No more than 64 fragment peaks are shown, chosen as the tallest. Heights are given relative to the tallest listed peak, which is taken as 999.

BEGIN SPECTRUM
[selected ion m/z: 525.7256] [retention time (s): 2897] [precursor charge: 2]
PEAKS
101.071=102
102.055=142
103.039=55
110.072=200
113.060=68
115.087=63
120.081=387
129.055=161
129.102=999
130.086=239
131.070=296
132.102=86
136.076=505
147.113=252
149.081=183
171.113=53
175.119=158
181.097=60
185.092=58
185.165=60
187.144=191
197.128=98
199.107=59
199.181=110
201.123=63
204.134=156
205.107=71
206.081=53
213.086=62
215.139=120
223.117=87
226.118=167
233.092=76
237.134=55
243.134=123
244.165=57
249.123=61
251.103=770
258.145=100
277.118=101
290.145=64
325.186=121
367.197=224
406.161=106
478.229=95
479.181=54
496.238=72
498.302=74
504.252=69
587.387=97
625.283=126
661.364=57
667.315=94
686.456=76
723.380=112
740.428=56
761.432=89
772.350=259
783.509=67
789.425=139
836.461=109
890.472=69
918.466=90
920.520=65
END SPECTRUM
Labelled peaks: 102.055 -> imm(E), 120.081 -> imm(F), 129.102 -> y1-H2O, 130.086 -> y1-NH3, 136.076 -> imm(Y), 147.113 -> y1, 204.134 -> y2, 251.103 -> a2, 367.197 -> y3, 406.161 -> int(FEE), 478.229 -> y4-H2O, 496.238 -> y4, 625.283 -> y5, 772.350 -> y6
ID: DYFEEYGK, probability 90%
Modifications: none
Molecular formula: C49H63N9O17
Calculated mass: 1049.4342 Da
Matched intensity: 48%
Observed mass: 1049.437 Da
Order not shown by the fragments: D1-Y2

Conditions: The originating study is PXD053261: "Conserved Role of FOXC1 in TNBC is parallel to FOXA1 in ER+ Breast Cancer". Source organism: Homo sapiens. Recorded for this sample: strain: Hs578t; material: cells (chromatin lysate); health: triple-negative breast cancer; medium: DMEM/F-12 with 10% FBS; treatment: IgG control pull-down; extract: RIME immunoprecipitation, on-bead tryptic digest. The peptides result from digestion with trypsin. The spectra come from Q Exactive HF, and fragmentation was by HCD.